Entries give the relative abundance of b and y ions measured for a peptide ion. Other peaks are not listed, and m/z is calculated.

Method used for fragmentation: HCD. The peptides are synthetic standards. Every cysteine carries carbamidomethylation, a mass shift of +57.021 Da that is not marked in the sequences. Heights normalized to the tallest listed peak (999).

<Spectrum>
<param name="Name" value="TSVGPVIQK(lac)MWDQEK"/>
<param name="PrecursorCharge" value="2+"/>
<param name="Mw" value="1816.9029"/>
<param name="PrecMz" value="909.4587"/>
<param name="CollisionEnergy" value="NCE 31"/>
<MZ>147.113 189.087 276.155 288.155 404.214 519.241 541.298 557.302 654.382 705.320 737.374 765.885 815.419 836.361 858.935 1036.477 1164.535 1277.620 1299.677 1376.688 1473.741 1530.762</MZ>
<RelativeIntensity>999 541 522 149 176 269 25 28 27 472 365 224 33 425 93 513 329 704 43 78 212 393</RelativeIntensity>
<label>"y1+" "b2+" "y2+" "b3+" "y3+" "y4+" "b6+" "b10++" "b7+" "y5+" "y11++" "y12++" "y13++" "y6+" "y14++" "y7+" "y8+" "y9+" "b11+" "y10+" "y11+" "y12+"</label>
</Spectrum>

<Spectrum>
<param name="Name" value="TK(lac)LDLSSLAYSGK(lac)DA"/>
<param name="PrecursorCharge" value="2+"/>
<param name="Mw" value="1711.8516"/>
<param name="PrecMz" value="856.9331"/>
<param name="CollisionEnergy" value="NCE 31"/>
<MZ>205.082 302.171 405.198 409.219 415.255 462.219 465.761 492.238 501.279 530.282 535.754 549.251 592.296 626.327 643.366 712.315 730.398 783.352 817.430 896.436 930.514 983.468 1001.551 1070.500</MZ>
<RelativeIntensity>263 590 999 140 409 86 27 88 118 454 17 651 27 45 258 185 112 81 257 94 25 12 179 101</RelativeIntensity>
<label>"y2+" "b2+" "y3+" "b7++" "b3+" "y4+" "b8++" "y9++" "b9++" "b4+" "y10++" "y5+" "y11++" "b11++" "b5+" "y6+" "b6+" "y7+" "b7+" "y8+" "b8+" "y9+" "b9+" "y10+"</label>
</Spectrum>

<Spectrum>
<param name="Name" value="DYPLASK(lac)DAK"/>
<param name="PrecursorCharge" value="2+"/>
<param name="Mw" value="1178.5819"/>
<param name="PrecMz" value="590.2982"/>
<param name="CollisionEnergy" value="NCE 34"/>
<MZ>147.113 218.150 279.098 333.177 376.150 451.253 489.234 533.293 620.325 691.362 804.446 901.499</MZ>
<RelativeIntensity>151 231 104 63 65 515 19 90 293 999 546 547</RelativeIntensity>
<label>"y1+" "y2+" "b2+" "y3+" "b3+" "y8++" "b4+" "y4+" "y5+" "y6+" "y7+" "y8+"</label>
</Spectrum>

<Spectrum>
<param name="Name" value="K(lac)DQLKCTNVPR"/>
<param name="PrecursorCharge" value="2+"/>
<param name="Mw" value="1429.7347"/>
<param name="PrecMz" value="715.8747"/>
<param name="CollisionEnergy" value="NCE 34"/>
<MZ>175.119 272.172 316.150 371.240 586.331</MZ>
<RelativeIntensity>999 215 58 34 54</RelativeIntensity>
<label>"y1+" "y2+" "b2+" "y3+" "y5+"</label>
</Spectrum>

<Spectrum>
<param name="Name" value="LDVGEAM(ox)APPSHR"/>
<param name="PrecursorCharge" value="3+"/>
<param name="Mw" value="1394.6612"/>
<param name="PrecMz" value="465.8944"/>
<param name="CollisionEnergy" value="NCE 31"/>
<MZ>156.593 175.119 229.118 248.635 297.161 312.178 328.187 399.210 441.716 496.263 514.251 534.748 584.282 585.288 593.315 611.282 641.796 664.353 803.360 811.388 882.425 1011.468</MZ>
<RelativeIntensity>18 999 659 35 106 57 29 69 130 125 22 82 143 64 529 37 51 248 12 64 49 13</RelativeIntensity>
<label>"y2++" "y1+" "b2+" "y4++" "y5++" "y2+" "b3+" "y3+" "y8++" "y4+" "b5+" "y10++" "y11++" "b6+" "y5+" "b12++" "y12++" "y6+" "b8+" "y7+" "y8+" "y9+"</label>
</Spectrum>

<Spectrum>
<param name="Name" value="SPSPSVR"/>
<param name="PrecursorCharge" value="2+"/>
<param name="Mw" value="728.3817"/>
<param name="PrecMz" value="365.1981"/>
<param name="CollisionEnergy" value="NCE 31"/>
<MZ>175.119 185.092 229.640 272.124 273.156 274.187 321.682 361.219 369.177 456.209 458.272 545.304 555.277 642.357</MZ>
<RelativeIntensity>999 457 179 55 67 154 239 72 7 42 581 499 67 29</RelativeIntensity>
<label>"y1+" "b2+" "y4++" "b3+" "y5++" "y2+" "y6++" "y3+" "b4+" "b5+" "y4+" "y5+" "b6+" "y6+"</label>
</Spectrum>

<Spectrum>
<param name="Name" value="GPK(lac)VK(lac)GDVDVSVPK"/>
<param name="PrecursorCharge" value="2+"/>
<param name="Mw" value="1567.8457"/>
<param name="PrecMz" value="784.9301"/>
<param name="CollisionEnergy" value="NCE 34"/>
<MZ>147.113 155.081 244.166 343.234 355.198 430.266 454.266 529.334 570.301 644.361 654.382 743.430 826.430 915.478 1115.594 1139.594 1214.663</MZ>
<RelativeIntensity>227 57 637 57 999 99 171 96 80 38 104 42 36 208 204 93 184</RelativeIntensity>
<label>"y1+" "b2+" "y2+" "y3+" "b3+" "y4+" "b4+" "y5+" "b10++" "y6+" "b5+" "y7+" "b7+" "y9+" "y10+" "b10+" "y11+"</label>
</Spectrum>

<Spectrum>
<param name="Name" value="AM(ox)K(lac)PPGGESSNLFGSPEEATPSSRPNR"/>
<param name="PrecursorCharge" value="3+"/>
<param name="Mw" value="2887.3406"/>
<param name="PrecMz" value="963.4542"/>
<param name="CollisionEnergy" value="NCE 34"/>
<MZ>175.119 219.080 289.162 386.215 407.220 419.196 493.262 516.249 557.784 670.831 714.347 742.858 813.433 816.392 872.934 973.472 985.517 1016.988 1081.509 1110.020 1130.507 1138.531 1187.057 1235.583 1335.641</MZ>
<RelativeIntensity>144 95 39 50 32 250 20 25 51 42 26 64 29 104 38 45 53 87 34 72 26 133 474 999 80</RelativeIntensity>
<label>"y1+" "b2+" "y2+" "y3+" "y7++" "b3+" "y9++" "b4+" "y10++" "y12++" "y13++" "y14++" "y7+" "y15++" "y16++" "y18++" "y9+" "y19++" "y20++" "y21++" "b22++" "y22++" "y23++" "y24++" "y25++"</label>
</Spectrum>

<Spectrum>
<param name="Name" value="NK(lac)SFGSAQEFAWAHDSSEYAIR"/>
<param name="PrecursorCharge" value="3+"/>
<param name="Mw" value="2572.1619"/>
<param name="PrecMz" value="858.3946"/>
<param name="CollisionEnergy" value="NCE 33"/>
<MZ>175.119 288.203 315.166 522.303 703.328 817.373 825.410 841.384 940.437 1012.958 1077.496 1130.009 1148.533 1239.564 1334.612 1405.650 1809.819</MZ>
<RelativeIntensity>407 41 157 31 25 999 132 56 93 45 109 34 112 40 76 61 32</RelativeIntensity>
<label>"y1+" "y2+" "b2+" "y4+" "y12++" "b14++" "y7+" "y14++" "y8+" "y18++" "y9+" "y20++" "y10+" "b11+" "y11+" "y12+" "y15+"</label>
</Spectrum>

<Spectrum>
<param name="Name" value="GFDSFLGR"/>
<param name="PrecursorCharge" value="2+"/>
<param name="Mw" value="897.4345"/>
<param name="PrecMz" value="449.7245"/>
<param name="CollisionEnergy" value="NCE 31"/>
<MZ>175.119 205.097 232.140 246.650 290.166 320.124 345.224 407.156 492.293 554.225 579.325 694.352 724.330 841.420</MZ>
<RelativeIntensity>263 365 191 1 32 106 231 25 216 16 650 999 2 11</RelativeIntensity>
<label>"y1+" "b2+" "y2+" "y4++" "y5++" "b3+" "y3+" "b4+" "y4+" "b5+" "y5+" "y6+" "b7+" "y7+"</label>
</Spectrum>